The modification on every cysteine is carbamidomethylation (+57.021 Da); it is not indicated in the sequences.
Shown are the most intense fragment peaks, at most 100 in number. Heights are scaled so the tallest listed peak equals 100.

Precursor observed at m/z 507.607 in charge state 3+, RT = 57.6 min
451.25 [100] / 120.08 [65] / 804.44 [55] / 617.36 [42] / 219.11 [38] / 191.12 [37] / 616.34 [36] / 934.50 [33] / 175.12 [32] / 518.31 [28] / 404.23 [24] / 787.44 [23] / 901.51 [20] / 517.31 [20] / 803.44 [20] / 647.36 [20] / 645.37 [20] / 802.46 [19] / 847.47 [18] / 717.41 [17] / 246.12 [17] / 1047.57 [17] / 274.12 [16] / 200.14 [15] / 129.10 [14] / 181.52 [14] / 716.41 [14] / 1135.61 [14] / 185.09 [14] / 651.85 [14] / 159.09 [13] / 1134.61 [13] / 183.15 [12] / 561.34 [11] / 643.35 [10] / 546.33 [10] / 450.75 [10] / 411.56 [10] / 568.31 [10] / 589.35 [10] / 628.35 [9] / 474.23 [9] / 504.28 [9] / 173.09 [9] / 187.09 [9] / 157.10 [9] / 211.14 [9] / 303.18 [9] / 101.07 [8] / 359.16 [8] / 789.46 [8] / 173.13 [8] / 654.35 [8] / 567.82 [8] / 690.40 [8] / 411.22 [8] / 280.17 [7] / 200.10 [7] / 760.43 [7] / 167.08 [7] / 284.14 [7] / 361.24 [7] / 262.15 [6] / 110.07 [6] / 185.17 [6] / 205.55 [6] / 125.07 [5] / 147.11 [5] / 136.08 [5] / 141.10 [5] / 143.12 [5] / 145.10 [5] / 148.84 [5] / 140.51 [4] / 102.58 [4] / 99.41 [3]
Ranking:
1. FAAPSLSSLESQKR | confident, 99%
Elemental formula: C66H109N19O22
Monoisotopic mass: 1519.7995 Da
Share of listed intensity explained: 35%
Cleavages seen: 10 of 13
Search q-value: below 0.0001
Protein match: Transmembrane protein (TGME49_253370, S8GTD8)
Position in protein: 182-195
Precursor neutral mass: 1519.799 Da
Order not shown by the fragments: F1-A2, S11-K13
Fragment annotation: imm(Q) (101.07); imm(F) (120.08); y1 (175.12); a2 (191.12); b2 (219.11); b5 (474.23); y4 (518.31); y10^2+ (567.82); y10^2+ 13C (568.31); y11^2+ (616.34); y12-NH3^2+ (643.35); y5 (647.36); y12^2+ (651.85); y6 (760.43); y7 (847.47); y8 (934.50); y9 (1047.57); y10 (1134.61); y10 13C (1135.61)

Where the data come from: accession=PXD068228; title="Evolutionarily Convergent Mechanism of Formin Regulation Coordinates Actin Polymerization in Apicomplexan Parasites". The sample derives from Toxoplasma gondii ME49. The study asks how formin 1 (FRM1) in Toxoplasma gondii is positioned at the parasite apex and regulated during the switch from intracellular replication to motility. Proteins bound to beads, likely co-purifying with FRM1, were identified by mass spectrometry; this revealed a complex with a protein methyltransferase. The digestion used trypsin. Acquisition was done on Orbitrap Eclipse.